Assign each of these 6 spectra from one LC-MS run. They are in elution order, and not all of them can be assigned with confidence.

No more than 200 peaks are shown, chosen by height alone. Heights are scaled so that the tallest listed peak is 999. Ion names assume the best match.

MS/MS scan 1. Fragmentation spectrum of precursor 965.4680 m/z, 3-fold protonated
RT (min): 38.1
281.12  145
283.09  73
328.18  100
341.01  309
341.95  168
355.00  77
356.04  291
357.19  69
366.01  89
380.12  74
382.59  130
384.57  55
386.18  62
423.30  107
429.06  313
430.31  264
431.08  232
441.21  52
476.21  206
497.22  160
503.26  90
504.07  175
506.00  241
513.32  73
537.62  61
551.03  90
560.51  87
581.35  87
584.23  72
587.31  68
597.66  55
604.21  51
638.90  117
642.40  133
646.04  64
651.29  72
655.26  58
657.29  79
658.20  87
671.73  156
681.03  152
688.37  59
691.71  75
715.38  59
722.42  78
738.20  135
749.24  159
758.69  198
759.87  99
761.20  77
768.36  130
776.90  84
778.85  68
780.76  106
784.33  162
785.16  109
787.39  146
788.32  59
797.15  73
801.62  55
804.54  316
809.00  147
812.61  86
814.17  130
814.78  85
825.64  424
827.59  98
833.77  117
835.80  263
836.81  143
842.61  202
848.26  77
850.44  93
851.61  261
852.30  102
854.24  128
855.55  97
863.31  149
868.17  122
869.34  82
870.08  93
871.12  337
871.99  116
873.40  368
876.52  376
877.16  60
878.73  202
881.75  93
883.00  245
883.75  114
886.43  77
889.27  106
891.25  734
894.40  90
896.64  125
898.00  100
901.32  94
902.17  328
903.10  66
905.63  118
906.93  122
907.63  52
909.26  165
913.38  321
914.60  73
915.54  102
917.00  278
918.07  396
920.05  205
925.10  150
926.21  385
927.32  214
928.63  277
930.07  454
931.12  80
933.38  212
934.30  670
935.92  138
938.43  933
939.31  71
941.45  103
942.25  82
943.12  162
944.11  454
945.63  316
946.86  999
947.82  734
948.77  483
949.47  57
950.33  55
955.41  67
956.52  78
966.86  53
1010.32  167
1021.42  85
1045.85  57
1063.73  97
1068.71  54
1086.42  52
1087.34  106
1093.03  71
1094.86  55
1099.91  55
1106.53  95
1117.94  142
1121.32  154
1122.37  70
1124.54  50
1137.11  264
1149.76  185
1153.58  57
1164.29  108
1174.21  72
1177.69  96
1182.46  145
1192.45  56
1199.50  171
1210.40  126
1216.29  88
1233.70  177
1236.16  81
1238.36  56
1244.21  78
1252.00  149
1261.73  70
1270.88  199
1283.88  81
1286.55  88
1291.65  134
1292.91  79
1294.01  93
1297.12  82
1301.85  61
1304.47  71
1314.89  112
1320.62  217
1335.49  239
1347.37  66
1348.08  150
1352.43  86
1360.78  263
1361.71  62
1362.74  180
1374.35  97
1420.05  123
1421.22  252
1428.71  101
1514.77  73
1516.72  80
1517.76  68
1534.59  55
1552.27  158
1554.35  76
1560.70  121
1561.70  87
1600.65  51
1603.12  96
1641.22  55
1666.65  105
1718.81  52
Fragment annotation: y4 476.21, y7 +QTV 804.54, y11 1192.45, y13 +PA 1360.78, y15 +EA 1560.70, y18^2 +KPV 943.12, y23^2 1199.50, y25^2 +AA 1270.88, b6 497.22, b7 +S 584.23, b8 +A 655.26, b9 +E 784.33, b10 +E 913.38, b11 +P 1010.32, b25^2 1210.40, b28^2 +TVK 1374.35, y13 iso1 1361.71, y15 iso1 1561.70
Rank 1: AQ(+0.98)GPAASAEEPKPVEAPAAN(+0.98)SDQTVTVKE
Confidence: low
Lower-ranked matches: AQ(+0.98)GPAASAEEPKPVEAPAANSDQ(+0.98)TVTVKE (very low)
Too few site-determining ions to place the modification firmly.
Protein: Brain acid soluble protein 1 (BASP1, P80723)
Location: 199-227

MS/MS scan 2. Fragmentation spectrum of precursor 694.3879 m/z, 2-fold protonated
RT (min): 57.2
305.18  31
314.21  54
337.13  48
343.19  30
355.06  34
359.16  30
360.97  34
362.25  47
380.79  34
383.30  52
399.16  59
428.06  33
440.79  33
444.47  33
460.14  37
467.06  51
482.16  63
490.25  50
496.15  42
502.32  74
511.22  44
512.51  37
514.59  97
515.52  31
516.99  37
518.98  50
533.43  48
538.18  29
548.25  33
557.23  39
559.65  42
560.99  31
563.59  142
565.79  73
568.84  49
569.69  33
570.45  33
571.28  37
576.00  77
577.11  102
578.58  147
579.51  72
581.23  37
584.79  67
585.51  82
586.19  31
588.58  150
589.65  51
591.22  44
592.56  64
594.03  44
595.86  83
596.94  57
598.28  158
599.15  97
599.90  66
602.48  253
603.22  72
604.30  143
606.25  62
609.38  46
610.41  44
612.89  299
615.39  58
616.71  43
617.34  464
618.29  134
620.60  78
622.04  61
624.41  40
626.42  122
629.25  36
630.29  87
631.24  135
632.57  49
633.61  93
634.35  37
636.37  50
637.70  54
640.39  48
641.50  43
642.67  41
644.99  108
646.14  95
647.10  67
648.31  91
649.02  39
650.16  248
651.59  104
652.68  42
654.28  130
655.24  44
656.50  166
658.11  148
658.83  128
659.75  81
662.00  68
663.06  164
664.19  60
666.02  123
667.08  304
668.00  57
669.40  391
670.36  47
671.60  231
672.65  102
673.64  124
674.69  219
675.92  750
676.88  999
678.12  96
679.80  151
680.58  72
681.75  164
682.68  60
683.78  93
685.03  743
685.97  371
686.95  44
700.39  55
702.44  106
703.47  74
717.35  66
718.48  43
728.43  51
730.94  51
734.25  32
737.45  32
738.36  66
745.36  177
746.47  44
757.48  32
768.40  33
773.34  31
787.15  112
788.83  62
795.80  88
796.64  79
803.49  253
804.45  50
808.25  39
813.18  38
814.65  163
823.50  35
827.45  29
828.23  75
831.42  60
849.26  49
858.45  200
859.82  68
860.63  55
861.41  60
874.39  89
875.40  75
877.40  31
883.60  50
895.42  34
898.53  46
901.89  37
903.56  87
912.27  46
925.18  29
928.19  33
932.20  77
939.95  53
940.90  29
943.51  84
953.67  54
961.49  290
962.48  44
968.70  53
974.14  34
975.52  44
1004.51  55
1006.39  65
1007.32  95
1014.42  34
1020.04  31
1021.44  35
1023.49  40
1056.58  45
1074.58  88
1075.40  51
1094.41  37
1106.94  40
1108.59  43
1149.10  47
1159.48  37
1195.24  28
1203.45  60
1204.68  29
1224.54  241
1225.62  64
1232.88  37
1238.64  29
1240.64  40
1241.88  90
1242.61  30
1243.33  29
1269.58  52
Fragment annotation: y4 502.32, y5 +Q(+0.98) 631.24, y6 +A 702.44, y7 +T 803.49, y8 +A 874.39, y9 +S 961.49, y10 +L 1074.58, y11^2 +E 602.48, b3 +IAE 314.21, b8 757.48, y9-H2O 943.51, b12-NH3 1224.54, precursor-H2O^2 685.03, y7 iso1 804.45, y9 iso1 962.48, y10 iso1 1075.40, b12-NH3 iso1 1225.62
Rank 1: IAELSATAQ(+0.98)EIIK
Confidence: very high
Lower-ranked matches: nothing close
Share of listed intensity explained: 15%
Cleavages seen: 8 of 12
Protein: Apolipoprotein B-100 (APOB, P04114)
Location: 4466-4478

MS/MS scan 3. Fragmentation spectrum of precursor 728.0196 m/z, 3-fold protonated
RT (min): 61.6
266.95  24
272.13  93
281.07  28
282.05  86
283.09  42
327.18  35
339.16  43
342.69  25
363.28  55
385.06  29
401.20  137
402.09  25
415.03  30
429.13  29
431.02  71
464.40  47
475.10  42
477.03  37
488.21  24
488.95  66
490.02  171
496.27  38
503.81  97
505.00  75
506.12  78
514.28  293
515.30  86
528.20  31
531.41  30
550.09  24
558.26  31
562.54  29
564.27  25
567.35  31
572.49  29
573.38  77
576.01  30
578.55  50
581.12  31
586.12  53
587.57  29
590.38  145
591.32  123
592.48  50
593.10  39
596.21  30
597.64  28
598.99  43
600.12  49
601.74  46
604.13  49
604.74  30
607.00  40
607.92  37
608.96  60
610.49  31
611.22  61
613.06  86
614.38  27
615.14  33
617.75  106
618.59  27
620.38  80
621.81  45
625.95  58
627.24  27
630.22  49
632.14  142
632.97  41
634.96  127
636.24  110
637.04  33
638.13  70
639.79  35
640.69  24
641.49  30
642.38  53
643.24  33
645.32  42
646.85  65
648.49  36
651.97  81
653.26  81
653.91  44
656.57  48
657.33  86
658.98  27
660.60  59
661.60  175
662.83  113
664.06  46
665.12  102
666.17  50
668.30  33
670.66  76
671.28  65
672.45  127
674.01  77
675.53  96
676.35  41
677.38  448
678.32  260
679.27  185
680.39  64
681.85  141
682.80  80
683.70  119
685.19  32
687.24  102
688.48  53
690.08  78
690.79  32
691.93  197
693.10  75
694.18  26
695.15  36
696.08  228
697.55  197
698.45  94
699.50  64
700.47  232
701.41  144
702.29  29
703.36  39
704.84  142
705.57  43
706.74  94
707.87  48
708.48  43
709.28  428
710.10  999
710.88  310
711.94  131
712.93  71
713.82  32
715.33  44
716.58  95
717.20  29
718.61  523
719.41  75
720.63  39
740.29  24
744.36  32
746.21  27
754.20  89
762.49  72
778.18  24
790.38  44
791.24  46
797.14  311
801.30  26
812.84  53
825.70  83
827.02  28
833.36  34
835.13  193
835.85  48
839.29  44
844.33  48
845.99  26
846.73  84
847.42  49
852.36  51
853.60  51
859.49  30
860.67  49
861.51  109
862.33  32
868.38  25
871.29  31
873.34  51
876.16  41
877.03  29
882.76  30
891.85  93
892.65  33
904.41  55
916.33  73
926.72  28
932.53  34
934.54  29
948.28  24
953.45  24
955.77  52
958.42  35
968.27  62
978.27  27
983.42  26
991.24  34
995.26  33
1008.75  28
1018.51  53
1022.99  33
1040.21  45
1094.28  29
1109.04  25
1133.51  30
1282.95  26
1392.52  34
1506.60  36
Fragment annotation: y2 +PR 272.13, y3 +E 401.20, y4 +I 514.28, y5 +Y 677.38, y6 +L 790.38, y7 +G 847.42, y8 +G 904.41, y9 +N 1018.51, y10 +D 1133.51, y11^2 +T 617.75, y12^2 +S 661.60, y15^2 +N(+0.98)GV 797.14, b5 590.38, b8 +N(+0.98)GV 861.51, b14 1392.52, b16^2 +LY 835.13, b17^2 +I 891.85, b6-H2O 687.24, y3 iso1 402.09, y4 iso1 515.30, y5 iso1 678.32, b8 iso1 862.33
Rank 1: FNTNIN(+0.98)GVSTDNGGLYIEPR
Confidence: high
Lower-ranked matches: nothing close
Share of listed intensity explained: 19%
Cleavages seen: 12 of 19
Protein: Collagenase ColG (colG, Q9X721)
Location: 481-500

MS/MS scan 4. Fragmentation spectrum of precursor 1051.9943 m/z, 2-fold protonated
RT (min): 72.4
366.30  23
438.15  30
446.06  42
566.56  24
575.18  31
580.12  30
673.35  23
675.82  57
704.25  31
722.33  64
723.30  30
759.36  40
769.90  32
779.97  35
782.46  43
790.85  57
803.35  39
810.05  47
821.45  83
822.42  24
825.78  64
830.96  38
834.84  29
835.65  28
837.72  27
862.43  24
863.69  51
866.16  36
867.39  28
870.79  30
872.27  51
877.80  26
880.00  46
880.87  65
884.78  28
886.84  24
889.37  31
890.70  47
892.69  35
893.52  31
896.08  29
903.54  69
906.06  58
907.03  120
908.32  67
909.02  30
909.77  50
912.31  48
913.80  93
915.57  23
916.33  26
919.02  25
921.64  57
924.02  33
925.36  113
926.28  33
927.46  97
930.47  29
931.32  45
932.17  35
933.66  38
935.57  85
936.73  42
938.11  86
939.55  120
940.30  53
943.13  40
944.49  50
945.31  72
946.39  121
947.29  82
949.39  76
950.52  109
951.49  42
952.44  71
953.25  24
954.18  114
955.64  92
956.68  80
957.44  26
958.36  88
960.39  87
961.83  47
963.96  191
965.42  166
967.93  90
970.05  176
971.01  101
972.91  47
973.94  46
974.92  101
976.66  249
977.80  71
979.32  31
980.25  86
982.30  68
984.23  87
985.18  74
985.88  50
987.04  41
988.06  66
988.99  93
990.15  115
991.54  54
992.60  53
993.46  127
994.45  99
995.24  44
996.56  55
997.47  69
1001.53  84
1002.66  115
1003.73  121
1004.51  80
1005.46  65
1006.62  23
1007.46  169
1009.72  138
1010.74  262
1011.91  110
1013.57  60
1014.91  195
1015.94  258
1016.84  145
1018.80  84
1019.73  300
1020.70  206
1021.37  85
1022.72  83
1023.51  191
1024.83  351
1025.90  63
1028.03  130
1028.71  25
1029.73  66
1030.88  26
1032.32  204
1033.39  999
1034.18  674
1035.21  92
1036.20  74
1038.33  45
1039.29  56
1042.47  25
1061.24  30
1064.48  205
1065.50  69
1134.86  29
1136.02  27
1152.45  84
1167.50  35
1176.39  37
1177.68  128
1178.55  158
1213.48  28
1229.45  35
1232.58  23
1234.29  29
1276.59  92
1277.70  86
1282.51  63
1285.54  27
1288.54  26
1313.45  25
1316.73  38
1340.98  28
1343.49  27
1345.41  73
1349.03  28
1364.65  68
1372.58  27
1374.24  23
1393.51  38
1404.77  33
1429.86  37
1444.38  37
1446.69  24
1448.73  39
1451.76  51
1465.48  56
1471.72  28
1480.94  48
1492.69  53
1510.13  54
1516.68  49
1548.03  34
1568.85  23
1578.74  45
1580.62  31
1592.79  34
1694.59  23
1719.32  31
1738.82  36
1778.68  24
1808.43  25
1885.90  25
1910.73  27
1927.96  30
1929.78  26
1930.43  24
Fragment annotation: y5 575.18, y6 +M(+15.99) 722.33, y7 +V 821.45, y8 +E 950.52, y9 +N 1064.48, y10 +L 1177.68, y11 +V 1276.59, y12 +Q 1404.77, y14 +SS 1578.74, y18^2 1015.94, b9 925.36, b10 +L 1038.33, b11 +N 1152.45, b18 1927.96, b9-NH3 908.32, b10-NH3 1021.37, y6 iso1 723.30, y7 iso1 822.42, b9 iso1 926.28, y8 iso1 951.49, y9 iso1 1065.50, y11 iso1 1277.70
Rank 1: ASDSYSSQVLNEVM(+15.99)EGLTR with an M+1 precursor
Confidence: high
Lower-ranked matches: nothing close
Share of listed intensity explained: 12%
Cleavages seen: 11 of 18
Protein: Peptide ABC transporter substrate-binding protein (oppA_5, A0A4U9RLL0)
Location: 61-79

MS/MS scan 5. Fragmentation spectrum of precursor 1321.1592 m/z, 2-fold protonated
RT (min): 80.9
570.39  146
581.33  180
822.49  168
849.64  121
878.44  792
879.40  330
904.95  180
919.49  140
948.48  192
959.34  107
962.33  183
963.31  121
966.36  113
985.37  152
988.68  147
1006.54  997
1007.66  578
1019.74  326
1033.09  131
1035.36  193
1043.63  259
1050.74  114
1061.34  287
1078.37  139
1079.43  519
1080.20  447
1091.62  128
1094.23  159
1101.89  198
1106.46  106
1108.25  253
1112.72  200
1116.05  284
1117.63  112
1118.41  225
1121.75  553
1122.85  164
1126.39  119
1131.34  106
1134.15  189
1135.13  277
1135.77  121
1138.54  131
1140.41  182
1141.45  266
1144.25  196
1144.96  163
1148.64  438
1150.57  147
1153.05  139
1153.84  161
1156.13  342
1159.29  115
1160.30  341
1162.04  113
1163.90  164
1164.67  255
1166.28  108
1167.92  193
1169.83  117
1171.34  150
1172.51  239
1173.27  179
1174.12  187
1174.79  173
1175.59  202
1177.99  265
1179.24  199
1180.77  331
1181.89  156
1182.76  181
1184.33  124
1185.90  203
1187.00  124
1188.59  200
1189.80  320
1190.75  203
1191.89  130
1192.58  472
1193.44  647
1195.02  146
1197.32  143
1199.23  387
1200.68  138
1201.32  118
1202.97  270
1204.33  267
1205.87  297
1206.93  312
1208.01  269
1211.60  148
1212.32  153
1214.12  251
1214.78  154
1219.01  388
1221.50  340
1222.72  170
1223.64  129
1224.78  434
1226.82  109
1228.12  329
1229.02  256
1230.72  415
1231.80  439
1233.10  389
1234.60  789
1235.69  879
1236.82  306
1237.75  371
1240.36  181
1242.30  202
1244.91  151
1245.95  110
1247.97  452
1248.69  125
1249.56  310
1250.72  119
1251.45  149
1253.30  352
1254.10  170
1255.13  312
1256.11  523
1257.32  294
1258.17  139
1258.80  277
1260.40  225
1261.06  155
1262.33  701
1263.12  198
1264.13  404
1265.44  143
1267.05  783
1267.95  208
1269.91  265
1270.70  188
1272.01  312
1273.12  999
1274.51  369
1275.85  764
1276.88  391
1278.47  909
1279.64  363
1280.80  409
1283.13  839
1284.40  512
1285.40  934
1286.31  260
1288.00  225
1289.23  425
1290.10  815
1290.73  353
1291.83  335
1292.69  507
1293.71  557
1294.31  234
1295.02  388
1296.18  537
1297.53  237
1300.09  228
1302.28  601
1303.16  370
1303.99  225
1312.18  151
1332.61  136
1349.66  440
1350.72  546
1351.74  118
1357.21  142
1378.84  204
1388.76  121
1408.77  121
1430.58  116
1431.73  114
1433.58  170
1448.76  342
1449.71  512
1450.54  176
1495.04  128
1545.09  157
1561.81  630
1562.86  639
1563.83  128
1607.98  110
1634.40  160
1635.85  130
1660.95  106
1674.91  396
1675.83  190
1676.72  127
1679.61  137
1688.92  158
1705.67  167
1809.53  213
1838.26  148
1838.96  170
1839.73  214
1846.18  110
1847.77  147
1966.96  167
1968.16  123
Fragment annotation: y5 581.33, y8 +PAE 878.44, y9 +K 1006.54, y11 +LD 1234.60, y12 +D 1349.66, y13 +V 1448.76, y14 +I 1561.81, y15 +I 1674.91, y17 +EY 1966.96, y18^2 +A 1019.74, b9 966.36, b10 +I 1079.43, b11 +I 1192.58, y12-NH3 1332.61, b9-H2O 948.48, y8 iso1 879.40, y9 iso1 1007.66, y14 iso1 1562.86, y15 iso1 1675.83
Rank 1: TGVDTEAEYIIVDLDKPAETTGFR with an M+1 precursor
Confidence: high
Lower-ranked matches: nothing close
Share of listed intensity explained: 15%
Cleavages seen: 10 of 23
Protein: Phage major tail protein, TP901-1 family (NCTC503_02179, A0A4U9RSA4)
Location: 84-107

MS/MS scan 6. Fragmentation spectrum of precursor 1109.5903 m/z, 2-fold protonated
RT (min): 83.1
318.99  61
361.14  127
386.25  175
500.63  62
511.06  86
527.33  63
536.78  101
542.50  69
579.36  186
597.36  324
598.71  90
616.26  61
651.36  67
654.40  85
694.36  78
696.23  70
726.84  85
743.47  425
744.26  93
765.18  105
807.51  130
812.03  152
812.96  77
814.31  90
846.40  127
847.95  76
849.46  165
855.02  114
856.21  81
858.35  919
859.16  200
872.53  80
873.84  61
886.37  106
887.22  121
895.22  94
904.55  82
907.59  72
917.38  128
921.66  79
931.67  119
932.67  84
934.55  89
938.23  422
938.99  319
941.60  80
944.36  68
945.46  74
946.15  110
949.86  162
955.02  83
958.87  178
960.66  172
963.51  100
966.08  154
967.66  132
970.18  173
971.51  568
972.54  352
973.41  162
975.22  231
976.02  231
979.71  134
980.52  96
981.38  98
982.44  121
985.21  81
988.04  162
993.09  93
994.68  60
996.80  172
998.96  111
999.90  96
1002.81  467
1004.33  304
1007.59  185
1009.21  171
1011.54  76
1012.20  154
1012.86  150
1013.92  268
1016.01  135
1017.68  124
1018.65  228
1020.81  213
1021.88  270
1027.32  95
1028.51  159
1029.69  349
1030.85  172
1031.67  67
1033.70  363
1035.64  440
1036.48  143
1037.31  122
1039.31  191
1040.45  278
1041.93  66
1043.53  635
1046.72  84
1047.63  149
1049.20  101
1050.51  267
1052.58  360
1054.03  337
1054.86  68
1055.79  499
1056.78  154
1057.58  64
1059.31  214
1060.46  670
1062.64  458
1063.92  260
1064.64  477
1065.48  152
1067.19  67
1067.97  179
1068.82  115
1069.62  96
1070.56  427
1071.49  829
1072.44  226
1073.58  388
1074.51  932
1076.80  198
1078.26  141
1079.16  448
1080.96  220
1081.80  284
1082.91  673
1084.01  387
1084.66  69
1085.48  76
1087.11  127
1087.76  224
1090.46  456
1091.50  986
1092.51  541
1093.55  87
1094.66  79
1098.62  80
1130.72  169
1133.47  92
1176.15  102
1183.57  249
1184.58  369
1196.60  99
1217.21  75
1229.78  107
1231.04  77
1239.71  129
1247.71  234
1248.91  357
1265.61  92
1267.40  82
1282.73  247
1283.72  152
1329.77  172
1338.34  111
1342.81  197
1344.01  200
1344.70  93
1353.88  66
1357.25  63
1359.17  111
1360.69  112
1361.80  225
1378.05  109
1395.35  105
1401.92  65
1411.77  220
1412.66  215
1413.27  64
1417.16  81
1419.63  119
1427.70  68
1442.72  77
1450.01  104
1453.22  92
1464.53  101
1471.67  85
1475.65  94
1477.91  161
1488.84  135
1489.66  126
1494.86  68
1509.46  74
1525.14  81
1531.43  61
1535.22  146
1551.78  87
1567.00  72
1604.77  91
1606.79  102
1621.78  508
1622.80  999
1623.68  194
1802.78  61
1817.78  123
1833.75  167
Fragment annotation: y3 +NRP 386.25, y6 +QND 743.47, y7 +D 858.35, y8 +I 971.51, y9 +V 1070.56, y10 +I 1183.57, y11 +V 1282.73, y12 +E 1411.77, y14 +PL 1621.78, y17^2 +GPV 938.23, y18^2 +E 1002.81, b6 597.36, b7 +P 694.36, b8 +L 807.51, b10 +EV 1035.64, b12 +IV 1247.71, b6-H2O 579.36, b11-H2O 1130.72, b12-H2O 1229.78, b13-H2O 1342.81, y7 iso1 859.16, y8 iso1 972.54, b10 iso1 1036.48, y11 iso1 1283.72, b13-H2O iso1 1344.01, y12 iso1 1412.66
Rank 1: TLEGPVPLEVIVIDQNDNRP
Confidence: very high
Lower-ranked matches: nothing close
Share of listed intensity explained: 20%
Cleavages seen: 12 of 19
Protein: Cadherin-13 (CDH13, P55290)
Location: 224-243

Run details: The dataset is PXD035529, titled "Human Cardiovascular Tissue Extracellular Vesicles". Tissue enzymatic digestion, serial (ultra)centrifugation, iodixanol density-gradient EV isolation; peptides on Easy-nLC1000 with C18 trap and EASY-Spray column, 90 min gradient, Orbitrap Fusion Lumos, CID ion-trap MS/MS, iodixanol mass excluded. Experimental condition: organism: Homo sapiens; material: carotid artery tissue extracellular vesicles. The digest was prepared with trypsin. The instrument was Orbitrap Fusion Lumos, and the fragmentation method was CID. Fragment m/z values are accurate only to about 0.5.